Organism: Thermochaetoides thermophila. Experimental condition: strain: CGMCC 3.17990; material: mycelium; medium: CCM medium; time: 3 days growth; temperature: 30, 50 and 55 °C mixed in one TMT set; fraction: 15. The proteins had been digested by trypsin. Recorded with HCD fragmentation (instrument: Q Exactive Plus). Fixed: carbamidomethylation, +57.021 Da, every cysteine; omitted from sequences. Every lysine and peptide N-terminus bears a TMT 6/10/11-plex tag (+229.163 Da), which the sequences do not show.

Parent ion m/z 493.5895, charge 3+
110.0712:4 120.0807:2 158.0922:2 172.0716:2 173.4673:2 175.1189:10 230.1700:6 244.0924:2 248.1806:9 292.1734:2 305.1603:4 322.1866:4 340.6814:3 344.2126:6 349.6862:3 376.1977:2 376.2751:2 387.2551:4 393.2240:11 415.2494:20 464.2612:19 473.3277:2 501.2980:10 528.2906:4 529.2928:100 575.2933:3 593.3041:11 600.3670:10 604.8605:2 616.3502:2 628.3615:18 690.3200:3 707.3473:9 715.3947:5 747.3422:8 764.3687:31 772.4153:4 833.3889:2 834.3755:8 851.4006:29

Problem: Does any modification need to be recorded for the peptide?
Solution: None.

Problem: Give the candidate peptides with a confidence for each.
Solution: GGANVSGNEAAFR - 0.99

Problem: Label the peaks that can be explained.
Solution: immonium F (120.0807), y1-NH3 (158.0922), internal-GN (172.0716), y1 (175.1189), cleaved tag (230.1700), internal-NE (244.0924), y2-NH3 (305.1603), y2 (322.1866), b2 (344.2126), y3-NH3 (376.1977), a3 (387.2551), y3 (393.2240), b3 (415.2494), y4 (464.2612), a4 (501.2980), b4 (529.2928), y5-H2O (575.2933), y5 (593.3041), a5 (600.3670), b5 (628.3615), y6-NH3 (690.3200), y6 (707.3473), b6 (715.3947), y7-NH3 (747.3422), y7 (764.3687), b7 (772.4153), y8-H2O (833.3889), y8-NH3 (834.3755), y8 (851.4006)

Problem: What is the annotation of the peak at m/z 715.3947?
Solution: The ion observed at m/z 715.3947 is b6. It represents the first 6 residues (GGANVS), charge 1+.

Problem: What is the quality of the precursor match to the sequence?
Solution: Computed m/z 493.5898, giving -0.7 ppm error.